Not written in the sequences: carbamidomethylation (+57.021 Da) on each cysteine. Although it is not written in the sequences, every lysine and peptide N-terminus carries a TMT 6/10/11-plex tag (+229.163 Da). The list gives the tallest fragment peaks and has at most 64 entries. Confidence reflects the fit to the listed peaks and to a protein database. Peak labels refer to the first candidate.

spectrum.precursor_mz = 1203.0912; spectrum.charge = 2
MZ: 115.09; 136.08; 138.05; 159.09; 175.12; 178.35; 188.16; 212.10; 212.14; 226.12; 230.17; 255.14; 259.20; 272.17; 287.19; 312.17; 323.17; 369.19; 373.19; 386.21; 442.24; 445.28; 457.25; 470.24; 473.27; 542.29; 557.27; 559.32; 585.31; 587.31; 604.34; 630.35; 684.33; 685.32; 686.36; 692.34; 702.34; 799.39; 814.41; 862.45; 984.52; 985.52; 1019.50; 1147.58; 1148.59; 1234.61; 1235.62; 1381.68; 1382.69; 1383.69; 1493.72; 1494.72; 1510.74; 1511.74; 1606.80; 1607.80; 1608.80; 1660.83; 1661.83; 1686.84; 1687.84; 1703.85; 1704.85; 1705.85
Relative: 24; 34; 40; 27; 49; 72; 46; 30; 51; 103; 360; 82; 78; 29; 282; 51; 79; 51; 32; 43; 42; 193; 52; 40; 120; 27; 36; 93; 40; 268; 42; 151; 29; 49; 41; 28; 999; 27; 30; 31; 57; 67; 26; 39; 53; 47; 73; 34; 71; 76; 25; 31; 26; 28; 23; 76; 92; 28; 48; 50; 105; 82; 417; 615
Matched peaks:
  702.34 b4
  230.17 whole tag
  287.19 b1
  587.31 b3
  445.28 a2
  473.27 b2
  226.12 int(PQ)
  559.32 a3
  255.14 y2-NH3
  1703.85 y16
  323.17 int(PPQ)
  259.20 a1
  985.52 y10+i
  984.52 y10
  1148.59 y11+i
  457.25 y5
  312.17 y3-NH3
  369.19 y4-NH3
  685.32 b4-NH3
  175.12 y1
  1234.61 y12
  386.21 y4
  686.36 y7
  470.24 int(PPQF)
  585.31 y6
  1147.58 y11
  557.27 int(PPQFS)
  136.08 imm. Y
  1381.68 y13
  373.19 int(PQF)
  212.10 int(GGP)
  814.41 y8
  272.17 y2
  684.33 b4-H2O
  159.09 imm. W
  799.39 b5
  1606.80 y15
First choice: GWNDPPQFSYGLQTQAGGPR, probability 99%
Mods: only the fixed ones
Elemental formula: C105[13C]4H158N29[15N]O32
Monoisotopic mass: 2404.1763 Da
Error: -3.5 ppm
Source protein: Steroid receptor RNA activator 1 (SRA1, Q9HD15)
Location: 14-33
Taxon: Homo sapiens
Neutral mass: 2404.168 Da
Residues the ladder does not order: P6-Q7, G11-L12

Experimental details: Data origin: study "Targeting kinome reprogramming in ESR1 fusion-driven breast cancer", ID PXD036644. The study covers Homo sapiens and Mus musculus. Sample details: material: patient-derived xenograft tumor; clinical group: ER-positive breast cancer; fraction: 05. Digest: trypsin. Fragmentation: HCD; instrument: LTQ Orbitrap.